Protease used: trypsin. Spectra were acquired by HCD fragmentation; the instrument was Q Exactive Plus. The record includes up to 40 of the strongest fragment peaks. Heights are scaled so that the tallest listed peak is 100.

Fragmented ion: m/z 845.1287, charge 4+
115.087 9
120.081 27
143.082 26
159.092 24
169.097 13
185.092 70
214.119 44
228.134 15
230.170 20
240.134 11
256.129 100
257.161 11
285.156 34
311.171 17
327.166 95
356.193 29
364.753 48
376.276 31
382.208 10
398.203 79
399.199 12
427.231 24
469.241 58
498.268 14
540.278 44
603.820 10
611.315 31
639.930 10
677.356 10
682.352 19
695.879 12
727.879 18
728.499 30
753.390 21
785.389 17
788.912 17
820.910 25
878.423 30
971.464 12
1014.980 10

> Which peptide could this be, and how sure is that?
(+42.01)-AAAAAAAAAAAAGDS(+79.97)DSWDADTFSM(+15.99)EDPVRK(+229.16), 0.90; alternatively (+42.01)-AAAAAAAAAAAAGDSDS(+79.97)WDADTFSM(+15.99)EDPVRK(+229.16), 0.05
The site of the modification is ambiguous.

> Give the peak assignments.
115.087 = internal AA-CO, 120.081 = imm F, 143.082 = internal AA, 159.092 = imm W, 185.092 = b2, 214.119 = internal AAA, 228.134 = a3, 230.170 = cleaved tag, 256.129 = b3, 285.156 = internal AAAA, 327.166 = b4, 364.753 = y4++, 376.276 = y1, 398.203 = b5, 469.241 = b6, 540.278 = b7, 603.820 = y8++, 611.315 = b8, 677.356 = y9++, 682.352 = b9, 695.879 = y10-CH4SO++, 727.879 = y10++, 728.499 = y4, 753.390 = b10, 785.389 = y11++, 788.912 = y12-CH4SO++, 820.910 = y12++, 878.423 = y13++, 971.464 = y14++, 1014.980 = y15++

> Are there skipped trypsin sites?
1: after R30.

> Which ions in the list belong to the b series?
b2, b3, b4, b5, b6, b7, b8, b9 and b10.

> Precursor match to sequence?
The theoretical m/z is 845.1262, which gives an error of +2.9 ppm.

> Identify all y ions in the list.
y1, y4, y8, y9, y10, y11, y12, y13, y14 and y15.